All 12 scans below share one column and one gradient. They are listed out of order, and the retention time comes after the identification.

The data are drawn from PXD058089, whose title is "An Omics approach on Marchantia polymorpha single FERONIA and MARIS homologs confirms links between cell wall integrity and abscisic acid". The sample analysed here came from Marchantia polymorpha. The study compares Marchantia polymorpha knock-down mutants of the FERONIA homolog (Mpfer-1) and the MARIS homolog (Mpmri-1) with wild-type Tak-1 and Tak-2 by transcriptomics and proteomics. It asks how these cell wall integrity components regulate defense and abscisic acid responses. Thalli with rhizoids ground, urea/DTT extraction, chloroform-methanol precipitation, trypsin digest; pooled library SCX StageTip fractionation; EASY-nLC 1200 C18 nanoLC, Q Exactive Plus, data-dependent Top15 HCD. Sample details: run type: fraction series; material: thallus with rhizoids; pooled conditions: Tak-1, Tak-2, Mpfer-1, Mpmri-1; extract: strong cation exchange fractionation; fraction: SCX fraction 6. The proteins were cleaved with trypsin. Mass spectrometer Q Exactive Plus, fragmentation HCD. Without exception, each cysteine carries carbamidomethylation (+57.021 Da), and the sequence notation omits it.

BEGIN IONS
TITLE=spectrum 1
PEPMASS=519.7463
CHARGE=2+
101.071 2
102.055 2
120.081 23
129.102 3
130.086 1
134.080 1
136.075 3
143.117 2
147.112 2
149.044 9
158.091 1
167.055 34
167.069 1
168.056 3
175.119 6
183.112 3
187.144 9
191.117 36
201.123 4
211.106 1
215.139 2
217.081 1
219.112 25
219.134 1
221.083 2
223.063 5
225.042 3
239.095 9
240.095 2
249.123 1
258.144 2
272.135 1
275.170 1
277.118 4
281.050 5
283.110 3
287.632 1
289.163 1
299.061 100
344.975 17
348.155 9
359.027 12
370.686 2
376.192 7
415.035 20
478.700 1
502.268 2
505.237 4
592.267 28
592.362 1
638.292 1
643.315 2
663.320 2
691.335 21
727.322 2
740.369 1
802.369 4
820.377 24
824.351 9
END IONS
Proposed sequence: AFEVSESNR - very high
Fragment ions:
- 102.055: imm. E
- 120.081: imm. F
- 158.091: y1-NH3
- 175.119: y1
- 191.117: a2
- 219.112: b2
- 272.135: y2-NH3
- 287.632: y5-H2O^2
- 289.163: y2
- 348.155: b3
- 376.192: y3
- 505.237: y4
- 592.267: y5
- 691.335: y6
- 802.369: y7-H2O
- 820.377: y7
Recorded at 30.9 min

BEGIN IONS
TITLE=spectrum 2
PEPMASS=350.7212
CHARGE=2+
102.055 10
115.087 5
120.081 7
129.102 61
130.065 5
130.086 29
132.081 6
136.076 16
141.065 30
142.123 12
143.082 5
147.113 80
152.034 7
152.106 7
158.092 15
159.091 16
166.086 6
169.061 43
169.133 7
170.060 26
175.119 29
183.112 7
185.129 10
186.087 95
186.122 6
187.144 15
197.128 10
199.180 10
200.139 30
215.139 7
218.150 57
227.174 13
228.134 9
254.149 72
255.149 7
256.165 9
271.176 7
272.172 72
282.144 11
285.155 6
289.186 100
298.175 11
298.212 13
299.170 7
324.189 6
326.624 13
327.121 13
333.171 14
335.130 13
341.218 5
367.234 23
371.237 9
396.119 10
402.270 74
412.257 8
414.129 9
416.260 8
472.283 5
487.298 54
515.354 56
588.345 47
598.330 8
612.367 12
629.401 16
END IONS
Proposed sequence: ANILAAK - very high
Fragment ions:
- 115.087: int. AA-CO
- 129.102: y1-H2O
- 130.086: y1-NH3
- 143.082: int. AA
- 147.113: y1
- 158.092: a2
- 169.061: b2-NH3
- 185.129: int. LA
- 186.087: b2
- 199.180: int. IL-CO
- 200.139: y2-H2O
- 218.150: y2
- 227.174: int. IL
- 228.134: int. NI
- 256.165: int. LAA
- 271.176: a3
- 282.144: b3-NH3
- 289.186: y3
- 298.212: int. ILA
- 299.170: b3
- 341.218: int. NIL
- 402.270: y4
- 412.257: b4
- 515.354: y5
- 612.367: y6-NH3
- 629.401: y6
Recorded at 25.1 min

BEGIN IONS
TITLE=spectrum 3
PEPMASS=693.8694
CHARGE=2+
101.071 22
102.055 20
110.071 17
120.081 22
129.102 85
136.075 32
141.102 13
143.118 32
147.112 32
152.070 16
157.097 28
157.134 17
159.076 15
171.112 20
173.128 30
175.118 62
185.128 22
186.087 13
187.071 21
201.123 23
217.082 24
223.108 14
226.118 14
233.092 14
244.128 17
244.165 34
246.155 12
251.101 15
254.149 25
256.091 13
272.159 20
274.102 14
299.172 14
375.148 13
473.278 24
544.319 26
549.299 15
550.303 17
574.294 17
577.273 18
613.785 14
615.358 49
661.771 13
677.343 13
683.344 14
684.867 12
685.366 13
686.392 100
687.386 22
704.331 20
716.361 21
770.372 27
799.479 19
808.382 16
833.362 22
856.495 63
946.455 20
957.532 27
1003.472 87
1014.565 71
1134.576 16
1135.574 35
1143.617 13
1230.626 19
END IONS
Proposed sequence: GVSEGTGLAAANLAR - very high
Fragment ions:
- 102.055: imm. E
- 129.102: a2
- 143.118: int. GL-CO
- 157.097: b2
- 157.134: int. LA-CO
- 159.076: int. GT
- 171.112: int. GL
- 175.118: y1
- 185.128: int. LA
- 186.087: int. AN
- 187.071: int. EG
- 217.082: int. SE
- 226.118: b3-H2O
- 244.128: b3
- 246.155: y2
- 254.149: int. TGL-H2O
- 256.091: int. SEG-H2O
- 272.159: int. TGL
- 274.102: int. SEG
- 299.172: int. ANL
- 375.148: int. SEGT
- 473.278: y4
- 544.319: y5
- 615.358: y6
- 684.867: precursor-H2O^2
- 685.366: precursor-H2O^2 M+1
- 686.392: y7
- 799.479: y8
- 856.495: y9
- 957.532: y10
- 1014.565: y11
- 1143.617: y12
- 1230.626: y13
Recorded at 59.1 min

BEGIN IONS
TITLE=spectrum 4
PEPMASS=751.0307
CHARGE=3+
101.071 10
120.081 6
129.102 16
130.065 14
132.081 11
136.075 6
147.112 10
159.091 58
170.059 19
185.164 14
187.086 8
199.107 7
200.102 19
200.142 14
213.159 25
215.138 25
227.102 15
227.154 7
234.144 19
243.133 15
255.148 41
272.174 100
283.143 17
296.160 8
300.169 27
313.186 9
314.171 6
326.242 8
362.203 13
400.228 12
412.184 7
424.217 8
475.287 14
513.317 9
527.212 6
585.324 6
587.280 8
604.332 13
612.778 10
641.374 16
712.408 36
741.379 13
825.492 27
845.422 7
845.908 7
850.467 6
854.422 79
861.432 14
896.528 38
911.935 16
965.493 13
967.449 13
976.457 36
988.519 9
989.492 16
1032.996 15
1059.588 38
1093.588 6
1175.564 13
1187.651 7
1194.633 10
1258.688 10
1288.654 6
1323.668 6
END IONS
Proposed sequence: WLEDPESAETKDFVEIQSK - very high
Fragment ions:
- 101.071: imm. Q
- 120.081: imm. F
- 129.102: y1-H2O
- 147.112: y1
- 159.091: imm. W
- 199.107: int. PE-CO
- 227.102: int. PE
- 234.144: y2
- 272.174: a2
- 300.169: b2
- 362.203: y3
- 475.287: y4
- 604.332: y5
- 741.379: y13^2
- 845.422: y15-H2O^2
- 845.908: y15-NH3^2
- 850.467: y7
- 854.422: y15^2
- 911.935: y16^2
- 965.493: y8
- 967.449: y17-H2O^2
- 976.457: y17^2
- 1032.996: y18^2
- 1093.588: y9
- 1194.633: y10
- 1323.668: y11
Probable second peptide in the scan: EIAQYALAQIQPR, charge 2, m/z 750.91; its peaks: b2 243.133, b3 314.171, y3 400.228, y5 641.374, y6 712.408, y7 825.492, y8 896.528, y9 1059.588, y10 1187.651, y11 1258.688
Recorded at 78.9 min

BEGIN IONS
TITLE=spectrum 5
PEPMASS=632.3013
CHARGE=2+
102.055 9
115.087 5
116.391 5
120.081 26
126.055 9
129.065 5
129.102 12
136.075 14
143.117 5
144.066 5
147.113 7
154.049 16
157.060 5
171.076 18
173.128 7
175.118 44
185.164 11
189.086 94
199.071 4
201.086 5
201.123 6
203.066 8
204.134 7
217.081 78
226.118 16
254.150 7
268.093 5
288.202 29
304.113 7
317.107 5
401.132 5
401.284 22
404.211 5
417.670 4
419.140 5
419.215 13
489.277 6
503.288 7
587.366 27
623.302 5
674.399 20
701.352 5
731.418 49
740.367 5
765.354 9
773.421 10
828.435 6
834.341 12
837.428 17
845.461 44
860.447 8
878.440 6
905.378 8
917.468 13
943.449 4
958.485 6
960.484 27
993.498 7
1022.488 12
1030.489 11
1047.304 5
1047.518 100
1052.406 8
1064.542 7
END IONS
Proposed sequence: SESDNGSWIIR - very high
Fragment ions:
- 102.055: imm. E
- 175.118: y1
- 189.086: a2
- 199.071: b2-H2O
- 203.066: int. SD
- 217.081: b2
- 288.202: y2
- 304.113: b3
- 317.107: int. SDN
- 401.132: b4-H2O
- 401.284: y3
- 419.140: b4
- 587.366: y4
- 674.399: y5
- 731.418: y6
- 828.435: y7-NH3
- 845.461: y7
- 960.484: y8
- 1030.489: y9-NH3
- 1047.518: y9
Recorded at 61.0 min

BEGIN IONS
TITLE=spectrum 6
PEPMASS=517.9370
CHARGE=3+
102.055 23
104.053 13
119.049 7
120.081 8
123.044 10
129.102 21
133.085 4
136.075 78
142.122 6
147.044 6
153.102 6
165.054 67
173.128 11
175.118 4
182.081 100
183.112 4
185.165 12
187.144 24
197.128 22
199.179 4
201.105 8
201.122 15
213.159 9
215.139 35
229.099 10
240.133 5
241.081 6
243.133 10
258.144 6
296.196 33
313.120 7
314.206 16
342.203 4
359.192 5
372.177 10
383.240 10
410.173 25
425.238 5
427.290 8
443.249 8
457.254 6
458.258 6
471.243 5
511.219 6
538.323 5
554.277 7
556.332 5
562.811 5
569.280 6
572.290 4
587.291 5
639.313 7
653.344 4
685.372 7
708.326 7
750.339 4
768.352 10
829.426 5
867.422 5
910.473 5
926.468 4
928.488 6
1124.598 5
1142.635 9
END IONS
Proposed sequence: ITVLEEVEKTPMY - very high
Fragment ions:
- 102.055: imm. E
- 104.053: imm. M
- 136.075: imm. Y
- 173.128: int. TV-CO
- 182.081: y1
- 183.112: int. TV-H2O
- 185.165: int. VL-CO
- 187.144: a2
- 197.128: b2-H2O
- 201.105: int. PM-CO
- 201.122: int. TV
- 213.159: int. VL
- 215.139: b2
- 229.099: int. PM
- 240.133: int. EK-H2O
- 243.133: int. LE
- 258.144: int. EK
- 296.196: b3-H2O
- 313.120: y2
- 314.206: b3
- 342.203: int. VLE
- 359.192: int. EKT
- 372.177: int. LEE
- 410.173: y3
- 427.290: b4
- 443.249: int. TVLE
- 458.258: int. VEKT
- 471.243: int. VLEE
- 511.219: y4
- 538.323: b5-H2O
- 556.332: b5
- 562.811: b10-H2O^2
- 639.313: y5
- 685.372: b6
- 750.339: y6-H2O
- 768.352: y6
- 867.422: y7
- 1142.635: b10
Recorded at 85.2 min

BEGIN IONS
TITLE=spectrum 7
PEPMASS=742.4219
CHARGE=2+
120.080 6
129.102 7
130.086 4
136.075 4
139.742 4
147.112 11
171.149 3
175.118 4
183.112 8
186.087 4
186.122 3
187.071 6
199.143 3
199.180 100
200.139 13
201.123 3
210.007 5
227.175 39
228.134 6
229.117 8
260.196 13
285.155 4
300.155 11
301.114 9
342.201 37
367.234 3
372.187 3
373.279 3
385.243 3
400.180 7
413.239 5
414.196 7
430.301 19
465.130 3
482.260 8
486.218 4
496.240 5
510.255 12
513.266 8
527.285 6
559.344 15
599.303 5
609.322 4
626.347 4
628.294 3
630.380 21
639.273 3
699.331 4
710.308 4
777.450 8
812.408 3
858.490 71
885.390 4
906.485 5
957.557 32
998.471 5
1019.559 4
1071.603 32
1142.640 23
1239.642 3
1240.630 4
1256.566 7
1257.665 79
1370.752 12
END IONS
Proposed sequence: ILDANVDLAEGILK - very high
Fragment ions:
- 129.102: y1-H2O
- 130.086: y1-NH3
- 147.112: y1
- 186.087: int. AN
- 187.071: int. DA
- 199.180: a2
- 201.123: int. LD-CO
- 227.175: b2
- 229.117: int. LD
- 260.196: y2
- 285.155: int. ANV
- 300.155: int. LDA
- 301.114: int. DAN
- 342.201: b3
- 373.279: y3
- 385.243: a4
- 400.180: int. DANV
- 413.239: b4
- 414.196: int. LDAN
- 430.301: y4
- 510.255: b5-NH3
- 527.285: b5
- 559.344: y5
- 609.322: b6-NH3
- 626.347: b6
- 630.380: y6
- 858.490: y8
- 957.557: y9
- 1071.603: y10
- 1142.640: y11
- 1240.630: y12-NH3
- 1257.665: y12
- 1370.752: y13
Recorded at 86.6 min

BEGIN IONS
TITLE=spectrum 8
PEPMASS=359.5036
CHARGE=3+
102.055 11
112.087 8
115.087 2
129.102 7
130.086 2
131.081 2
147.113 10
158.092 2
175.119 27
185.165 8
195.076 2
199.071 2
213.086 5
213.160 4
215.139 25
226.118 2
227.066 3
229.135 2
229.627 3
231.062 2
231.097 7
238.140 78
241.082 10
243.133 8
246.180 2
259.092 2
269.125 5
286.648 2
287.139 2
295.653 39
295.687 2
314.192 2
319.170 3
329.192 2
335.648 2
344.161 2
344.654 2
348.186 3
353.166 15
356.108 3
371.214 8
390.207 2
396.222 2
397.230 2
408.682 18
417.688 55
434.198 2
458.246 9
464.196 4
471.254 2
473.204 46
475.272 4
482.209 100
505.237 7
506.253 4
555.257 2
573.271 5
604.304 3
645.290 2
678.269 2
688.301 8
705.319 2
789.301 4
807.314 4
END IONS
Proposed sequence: IEEDDSGRR - very high
Fragment ions:
- 102.055: imm. E
- 112.087: imm. R-NH3
- 158.092: y1-NH3
- 175.119: y1
- 215.139: a2
- 229.135: y4-H2O^2
- 229.627: y4-NH3^2
- 231.062: int. DD
- 231.097: int. EE-CO
- 238.140: y4^2
- 241.082: int. EE-H2O
- 243.133: b2
- 259.092: int. EE
- 286.648: y5-H2O^2
- 287.139: y5-NH3^2
- 295.653: y5^2
- 314.192: y2-NH3
- 344.161: y6-H2O^2
- 344.654: y6-NH3^2
- 353.166: y6^2
- 371.214: y3-NH3
- 408.682: y7-H2O^2
- 417.688: y7^2
- 458.246: y4-NH3
- 473.204: y8-H2O^2
- 475.272: y4
- 482.209: y8^2
- 573.271: y5-NH3
- 688.301: y6-NH3
Recorded at 6.0 min

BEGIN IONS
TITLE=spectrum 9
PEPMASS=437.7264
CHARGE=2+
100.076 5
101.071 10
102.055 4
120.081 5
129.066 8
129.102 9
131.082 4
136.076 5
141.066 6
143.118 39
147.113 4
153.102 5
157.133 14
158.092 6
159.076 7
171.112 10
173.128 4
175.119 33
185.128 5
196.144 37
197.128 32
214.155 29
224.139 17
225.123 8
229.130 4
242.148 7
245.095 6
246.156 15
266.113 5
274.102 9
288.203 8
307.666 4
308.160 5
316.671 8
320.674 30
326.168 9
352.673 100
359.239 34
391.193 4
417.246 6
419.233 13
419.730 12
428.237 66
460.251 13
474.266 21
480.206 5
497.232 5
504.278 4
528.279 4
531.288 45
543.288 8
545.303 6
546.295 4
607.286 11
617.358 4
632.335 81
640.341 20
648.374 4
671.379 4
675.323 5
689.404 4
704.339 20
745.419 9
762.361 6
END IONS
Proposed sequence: GIPM(ox)EVGR - very high
Fragment ions:
- 102.055: imm. E
- 143.118: a2
- 153.102: b2-H2O
- 158.092: y1-NH3
- 171.112: b2
- 175.119: y1
- 320.674: y6-CH4SO^2
- 352.673: y6^2
- 460.251: y4
- 543.288: y5-CH4SO
- 607.286: y5
- 640.341: y6-CH4SO
- 704.339: y6
Recorded at 31.7 min

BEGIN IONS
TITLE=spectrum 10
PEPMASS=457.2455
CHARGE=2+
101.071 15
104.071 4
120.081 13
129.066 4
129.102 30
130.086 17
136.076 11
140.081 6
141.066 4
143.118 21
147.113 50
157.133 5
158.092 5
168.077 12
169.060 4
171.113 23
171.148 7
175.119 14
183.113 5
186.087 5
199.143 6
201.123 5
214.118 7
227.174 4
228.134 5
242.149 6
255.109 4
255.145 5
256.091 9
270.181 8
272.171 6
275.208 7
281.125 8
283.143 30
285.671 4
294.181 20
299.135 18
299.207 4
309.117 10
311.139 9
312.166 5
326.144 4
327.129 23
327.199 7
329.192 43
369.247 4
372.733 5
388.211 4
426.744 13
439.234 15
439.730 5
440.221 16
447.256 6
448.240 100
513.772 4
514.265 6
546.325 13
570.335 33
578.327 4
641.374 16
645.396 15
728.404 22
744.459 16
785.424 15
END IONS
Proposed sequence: QGSALQGPR - very high
Fragment ions:
- 101.071: a1
- 158.092: a2
- 168.077: b2-H2O
- 169.060: b2-NH3
- 175.119: y1
- 186.087: b2
- 242.149: int. LQ
- 255.109: b3-H2O
- 255.145: y2-NH3
- 256.091: b3-NH3
- 272.171: y2
- 285.671: y5^2
- 312.166: y3-NH3
- 326.144: b4-H2O
- 327.129: b4-NH3
- 329.192: y3
- 439.234: b5-H2O
- 448.240: precursor-H2O^2
- 570.335: y5
- 641.374: y6
- 728.404: y7
- 785.424: y8
Probable second peptide in the scan: AVVVVGDKK, charge 2, m/z 457.79; its peaks: y1 147.113, b2 171.113, b3 270.181, y2 275.208, b4 369.247, y4 447.256, y5 546.325, y6 645.396, y7 744.459
Recorded at 16.5 min

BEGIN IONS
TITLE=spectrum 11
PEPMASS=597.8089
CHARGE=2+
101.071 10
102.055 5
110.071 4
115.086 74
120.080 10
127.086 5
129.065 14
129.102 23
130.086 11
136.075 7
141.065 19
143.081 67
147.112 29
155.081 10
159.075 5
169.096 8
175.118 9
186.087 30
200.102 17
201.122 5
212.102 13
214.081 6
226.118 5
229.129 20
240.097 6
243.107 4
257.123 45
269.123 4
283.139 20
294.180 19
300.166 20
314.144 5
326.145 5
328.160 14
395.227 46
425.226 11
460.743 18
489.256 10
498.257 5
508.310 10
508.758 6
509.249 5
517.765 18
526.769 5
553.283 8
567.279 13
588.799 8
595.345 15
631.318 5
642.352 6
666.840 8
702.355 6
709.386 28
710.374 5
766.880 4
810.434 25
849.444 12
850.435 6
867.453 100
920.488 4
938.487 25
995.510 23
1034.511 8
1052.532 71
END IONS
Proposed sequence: AAGGAGTNSITFK - very high
Fragment ions:
- 101.071: int. AG-CO
- 115.086: a2
- 120.080: imm. F
- 129.065: int. AG
- 129.102: y1-H2O
- 130.086: y1-NH3
- 141.065: int. GT-H2O
- 143.081: b2
- 147.112: y1
- 159.075: int. GT
- 186.087: int. AGG
- 200.102: b3
- 201.122: int. SI
- 229.129: a4
- 243.107: int. GGAG
- 257.123: b4
- 294.180: y2
- 300.166: a5
- 328.160: b5
- 395.227: y3
- 425.226: y8-H2O^2
- 460.743: y9-H2O^2
- 489.256: y10-H2O^2
- 498.257: y10^2
- 508.310: y4
- 517.765: y11-H2O^2
- 526.769: y11^2
- 553.283: y12-H2O^2
- 588.799: precursor-H2O^2
- 595.345: y5
- 709.386: y6
- 810.434: y7
- 849.444: y8-H2O
- 850.435: y8-NH3
- 867.453: y8
- 920.488: y9-H2O
- 938.487: y9
- 995.510: y10
- 1052.532: y11
Recorded at 41.2 min

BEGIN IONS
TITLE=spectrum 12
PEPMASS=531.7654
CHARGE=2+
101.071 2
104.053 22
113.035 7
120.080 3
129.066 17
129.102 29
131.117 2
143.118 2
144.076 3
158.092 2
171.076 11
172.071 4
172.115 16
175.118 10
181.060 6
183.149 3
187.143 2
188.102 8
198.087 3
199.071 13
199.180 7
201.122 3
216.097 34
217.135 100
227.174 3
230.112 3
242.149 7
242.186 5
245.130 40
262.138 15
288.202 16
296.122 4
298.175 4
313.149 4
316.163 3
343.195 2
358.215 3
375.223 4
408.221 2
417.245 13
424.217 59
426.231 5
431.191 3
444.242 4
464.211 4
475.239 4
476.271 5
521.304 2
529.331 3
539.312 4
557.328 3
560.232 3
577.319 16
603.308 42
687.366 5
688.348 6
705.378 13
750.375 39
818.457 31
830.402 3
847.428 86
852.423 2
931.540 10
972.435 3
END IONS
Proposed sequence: TNPFADELR - very high
Fragment ions:
- 120.080: imm. F
- 158.092: y1-NH3
- 175.118: y1
- 188.102: a2
- 198.087: b2-H2O
- 199.071: b2-NH3
- 216.097: b2
- 288.202: y2
- 296.122: b3-NH3
- 313.149: b3
- 316.163: int. PFA
- 417.245: y3
- 424.217: y7^2
- 431.191: int. PFAD
- 560.232: int. PFADE
- 603.308: y5
- 750.375: y6
- 830.402: y7-NH3
- 847.428: y7
Recorded at 61.9 min